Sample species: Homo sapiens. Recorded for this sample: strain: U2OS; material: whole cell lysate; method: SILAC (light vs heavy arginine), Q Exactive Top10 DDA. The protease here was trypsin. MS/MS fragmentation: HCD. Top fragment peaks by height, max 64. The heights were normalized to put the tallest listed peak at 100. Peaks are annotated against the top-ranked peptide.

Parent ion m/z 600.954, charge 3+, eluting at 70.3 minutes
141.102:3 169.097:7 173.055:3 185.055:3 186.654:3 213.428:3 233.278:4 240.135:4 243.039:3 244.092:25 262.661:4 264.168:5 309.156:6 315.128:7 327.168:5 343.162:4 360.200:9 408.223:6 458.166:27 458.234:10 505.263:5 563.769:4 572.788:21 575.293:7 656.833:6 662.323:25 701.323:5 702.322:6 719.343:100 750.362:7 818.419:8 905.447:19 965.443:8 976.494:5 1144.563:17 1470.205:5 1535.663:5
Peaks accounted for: int PA-CO 141.102; int PA 169.097; b(2) 173.055; int APA 240.135; b(3) 244.092; b(4) 315.128; int PAAS 327.168; int ASSP 343.162; y(4) 360.200; int PAPAA 408.223; y(13)²⁺ 572.788; y(6) 575.293; y(15)²⁺ 656.833; y(7) 662.323; y(8)-H2O 701.323; y(8)-NH3 702.322; y(8) 719.343; y(9) 818.419; y(10) 905.447; b(12)-H2O 965.443; y(11) 976.494; y(13) 1144.563
Assignment: GDAASSPAPAASVGSSQGGAR
How sure: 99%
Also possible: none close
Formula: C71H117N25O30
Monoisotopic mass: 1799.8398 Da
Explained intensity: 76%
Protein: Chromosome transmission fidelity protein 18 homolog (CHTF18, Q8WVB6)
Organism: Homo sapiens
Observed mass: 1799.840 Da
Stretches of unproven order: G1-D2, P7-A8, P9-A10, S16-Q17, G18-R21